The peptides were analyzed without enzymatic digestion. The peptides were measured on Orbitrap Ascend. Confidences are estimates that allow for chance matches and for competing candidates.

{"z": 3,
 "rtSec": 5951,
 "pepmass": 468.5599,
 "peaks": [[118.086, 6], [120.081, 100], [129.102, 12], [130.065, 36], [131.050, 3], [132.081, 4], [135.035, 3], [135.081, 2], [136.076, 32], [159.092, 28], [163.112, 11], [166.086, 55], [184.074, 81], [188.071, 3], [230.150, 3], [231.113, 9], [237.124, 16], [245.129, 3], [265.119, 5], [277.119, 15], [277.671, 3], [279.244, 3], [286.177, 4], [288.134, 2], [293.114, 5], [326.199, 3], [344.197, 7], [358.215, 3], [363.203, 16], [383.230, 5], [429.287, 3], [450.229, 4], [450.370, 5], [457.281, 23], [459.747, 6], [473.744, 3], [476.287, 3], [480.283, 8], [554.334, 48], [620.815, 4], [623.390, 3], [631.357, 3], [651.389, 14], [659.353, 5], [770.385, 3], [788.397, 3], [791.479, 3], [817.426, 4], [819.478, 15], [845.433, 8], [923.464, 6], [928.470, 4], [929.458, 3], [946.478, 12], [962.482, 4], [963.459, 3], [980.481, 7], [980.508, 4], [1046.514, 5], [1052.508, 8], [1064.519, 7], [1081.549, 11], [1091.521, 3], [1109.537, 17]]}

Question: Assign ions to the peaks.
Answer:
120.081 imm(F)
166.086 y1
136.076 imm(Y)
159.092 imm(W)
1109.537 b8
277.119 y2-H2O
946.478 b7
1081.549 a8
845.433 b6
659.353 b5
928.470 b7-H2O
929.458 b7-NH3
473.744 b7²⁺
230.150 b2
631.357 a5

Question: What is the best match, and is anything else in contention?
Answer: KTKDWWTYEF
Certainty: 0.99

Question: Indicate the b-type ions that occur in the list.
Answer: b2, b5, b6, b7 and b8.

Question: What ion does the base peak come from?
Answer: The peak at m/z 120.081 is assigned to imm(F), which represents the immonium ion of phenylalanine.

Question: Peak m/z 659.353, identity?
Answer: That's b5 at m/z 659.353, in other words the first 5 residues (KTKDW), charge 1+.